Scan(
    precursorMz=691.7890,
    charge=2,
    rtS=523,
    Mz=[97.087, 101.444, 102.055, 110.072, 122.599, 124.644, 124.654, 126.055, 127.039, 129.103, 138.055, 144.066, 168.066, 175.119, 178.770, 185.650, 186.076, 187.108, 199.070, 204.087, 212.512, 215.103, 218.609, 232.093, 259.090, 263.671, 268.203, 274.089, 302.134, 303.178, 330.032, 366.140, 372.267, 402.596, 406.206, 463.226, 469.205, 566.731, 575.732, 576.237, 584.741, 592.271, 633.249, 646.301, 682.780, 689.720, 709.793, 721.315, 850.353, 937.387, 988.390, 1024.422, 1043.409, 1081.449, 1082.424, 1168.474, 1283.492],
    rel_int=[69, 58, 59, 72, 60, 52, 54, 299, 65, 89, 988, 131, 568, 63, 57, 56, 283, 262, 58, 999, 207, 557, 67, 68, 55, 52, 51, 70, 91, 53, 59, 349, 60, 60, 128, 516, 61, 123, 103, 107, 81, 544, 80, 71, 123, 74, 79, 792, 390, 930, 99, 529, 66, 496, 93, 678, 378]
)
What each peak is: 175.12 -> y1, 406.21 -> y4, 463.23 -> y5, 592.27 -> y6, 721.32 -> y7, 850.35 -> y8, 937.39 -> y9, 469.21 -> y9²⁺, 1024.42 -> y10, 1081.45 -> y11, 1168.47 -> y12, 584.74 -> y12²⁺, 1283.49 -> y13, 215.10 -> b2, 302.13 -> b3, 575.73 -> y12-H2O²⁺, 633.25 -> y13-H2O²⁺, 187.11 -> a2, 682.78 -> p-H2O²⁺, 232.09 -> internal-SGS, 102.06 -> imm. E, 576.24 -> y12-H2O²⁺ isotope
Likeliest peptide: VDSGSSEEQ(+0.98)GGSSR (confidence 99%)
Modifications: deamidation on Q9 | Formula: C51H83N17O28 | Theoretical neutral mass: 1381.5593 Da | Error: +3.0 ppm | Matched intensity: 55% | Cleavages seen: 11 of 13 | From protein: Polymeric immunoglobulin receptor (PIGR, P01833) | Position in protein: 625-638 | Organism: Homo sapiens | Precursor neutral mass: 1381.563 Da | Residues the ladder does not order: G11-S13

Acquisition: Sample organism: Homo sapiens. Sample conditions: material: breast milk. The method of fragmentation was HCD.